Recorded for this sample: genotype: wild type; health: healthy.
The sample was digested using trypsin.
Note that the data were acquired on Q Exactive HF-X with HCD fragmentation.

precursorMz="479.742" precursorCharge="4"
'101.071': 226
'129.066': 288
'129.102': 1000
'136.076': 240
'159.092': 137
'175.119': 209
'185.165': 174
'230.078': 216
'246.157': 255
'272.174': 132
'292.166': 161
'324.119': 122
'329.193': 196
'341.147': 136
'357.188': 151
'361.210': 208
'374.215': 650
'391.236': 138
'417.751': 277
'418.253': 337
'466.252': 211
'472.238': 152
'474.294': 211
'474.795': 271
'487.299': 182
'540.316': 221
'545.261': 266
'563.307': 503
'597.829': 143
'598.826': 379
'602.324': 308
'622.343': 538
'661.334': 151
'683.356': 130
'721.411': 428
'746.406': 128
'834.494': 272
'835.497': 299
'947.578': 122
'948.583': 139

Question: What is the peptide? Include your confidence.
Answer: {"YKVPDHWYPQDLQAR": "almost certain"}

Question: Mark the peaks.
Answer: y3 (374.215), y5 (602.324), b8²⁺ (545.261), y2 (246.157), immonium Y (136.076), immonium Q (101.071), y1 (175.119), y4 (487.299), b2 (292.166), y3-NH3 (357.188), b3 (391.236), immonium W (159.092), int(PQD) (341.147)